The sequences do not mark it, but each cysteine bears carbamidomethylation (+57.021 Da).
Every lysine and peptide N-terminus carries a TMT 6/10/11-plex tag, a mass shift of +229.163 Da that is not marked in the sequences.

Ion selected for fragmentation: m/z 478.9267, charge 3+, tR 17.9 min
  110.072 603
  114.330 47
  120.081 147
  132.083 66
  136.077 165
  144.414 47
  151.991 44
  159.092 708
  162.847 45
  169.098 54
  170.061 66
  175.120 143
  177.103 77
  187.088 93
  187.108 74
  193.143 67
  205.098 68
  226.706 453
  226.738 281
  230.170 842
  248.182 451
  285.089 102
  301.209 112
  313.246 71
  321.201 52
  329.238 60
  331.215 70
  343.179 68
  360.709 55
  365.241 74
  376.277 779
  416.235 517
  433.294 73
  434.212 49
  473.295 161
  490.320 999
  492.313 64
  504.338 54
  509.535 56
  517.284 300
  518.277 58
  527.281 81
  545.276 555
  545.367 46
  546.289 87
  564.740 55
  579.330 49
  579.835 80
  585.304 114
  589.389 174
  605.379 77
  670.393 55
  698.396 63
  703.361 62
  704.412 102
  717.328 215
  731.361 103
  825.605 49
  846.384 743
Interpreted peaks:
mz,ion
490.320,y2
230.170,tag ion
376.277,y1
846.384,b5
159.092,immonium W
545.276,b3
416.235,b2
517.284,a3
589.389,y3
473.295,y2-NH3
301.209,b1
731.361,b4
704.412,y4
546.289,b3 isotope
703.361,a4
Call: ADEWDVNK [strong]
Modifications: only the fixed ones; Formula: C58[13C]8H101N13[15N]2O20; Calculated monoisotopic mass: 1433.7556 Da; Share of listed intensity explained: 57%; Cleavages seen: 7 of 7; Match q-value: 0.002; Precursor neutral mass: 1433.758 Da; Stretches of unproven order: none

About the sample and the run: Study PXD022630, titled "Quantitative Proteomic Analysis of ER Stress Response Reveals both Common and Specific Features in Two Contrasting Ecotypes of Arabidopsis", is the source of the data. Material from Arabidopsis thaliana was analysed. Experimental condition: material: whole seedlings. Proteolysis was carried out with trypsin. Spectra were recorded on Q Exactive using HCD fragmentation.